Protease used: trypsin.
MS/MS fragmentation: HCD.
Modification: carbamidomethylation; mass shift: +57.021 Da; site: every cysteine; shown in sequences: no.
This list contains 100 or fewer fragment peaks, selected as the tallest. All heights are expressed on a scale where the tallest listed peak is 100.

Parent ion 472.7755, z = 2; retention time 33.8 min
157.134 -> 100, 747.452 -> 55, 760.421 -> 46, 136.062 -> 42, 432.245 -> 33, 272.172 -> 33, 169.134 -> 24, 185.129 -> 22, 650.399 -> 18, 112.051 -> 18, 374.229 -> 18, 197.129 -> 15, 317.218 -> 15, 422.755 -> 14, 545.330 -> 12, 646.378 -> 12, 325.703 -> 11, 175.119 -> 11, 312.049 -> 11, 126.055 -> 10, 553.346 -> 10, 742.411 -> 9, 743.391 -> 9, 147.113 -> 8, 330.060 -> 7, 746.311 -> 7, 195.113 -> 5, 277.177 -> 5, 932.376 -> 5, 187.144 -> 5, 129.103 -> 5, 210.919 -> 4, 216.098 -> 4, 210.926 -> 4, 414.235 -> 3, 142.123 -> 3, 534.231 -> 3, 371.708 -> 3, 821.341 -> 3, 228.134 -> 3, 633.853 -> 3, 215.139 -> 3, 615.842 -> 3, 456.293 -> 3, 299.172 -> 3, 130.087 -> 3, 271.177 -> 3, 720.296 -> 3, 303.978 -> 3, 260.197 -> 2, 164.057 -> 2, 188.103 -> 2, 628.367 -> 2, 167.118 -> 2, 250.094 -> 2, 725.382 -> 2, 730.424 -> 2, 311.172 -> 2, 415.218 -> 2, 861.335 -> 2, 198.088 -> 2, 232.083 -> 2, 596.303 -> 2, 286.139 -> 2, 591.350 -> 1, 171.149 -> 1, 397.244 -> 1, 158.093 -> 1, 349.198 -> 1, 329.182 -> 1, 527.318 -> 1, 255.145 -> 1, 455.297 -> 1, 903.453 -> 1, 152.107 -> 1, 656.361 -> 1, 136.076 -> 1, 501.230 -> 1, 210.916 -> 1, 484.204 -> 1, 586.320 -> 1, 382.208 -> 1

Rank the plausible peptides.
AINTLN[+0.9840]GLK
Match confidence: firm, 99%

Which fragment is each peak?
129.103 is y1-H2O, 130.087 is y1-NH3, 147.113 is y1, 157.134 is a2, 167.118 is b2-H2O, 185.129 is b2, 187.144 is int TL-CO, 188.103 is int NT-CO, 197.129 is int TL-H2O, 198.088 is int NT-H2O, 215.139 is int TL, 216.098 is int NT, 228.134 is int IN, 260.197 is y2, 271.177 is a3, 286.139 is int LN[+0.9840]G, 299.172 is b3, 311.172 is int INT-H2O, 317.218 is y3, 329.182 is int INT, 371.708 is y7-H2O++, 382.208 is b4-H2O, 414.235 is y4-H2O, 415.218 is y4-NH3, 432.245 is y4, 545.330 is y5, 628.367 is y6-H2O, 646.378 is y6, 742.411 is y7-H2O, 743.391 is y7-NH3, 760.421 is y7

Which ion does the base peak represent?
m/z 157.134: a2, the first 2 residues (AI), charge 1+, minus CO.

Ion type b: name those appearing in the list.
b2 and b3.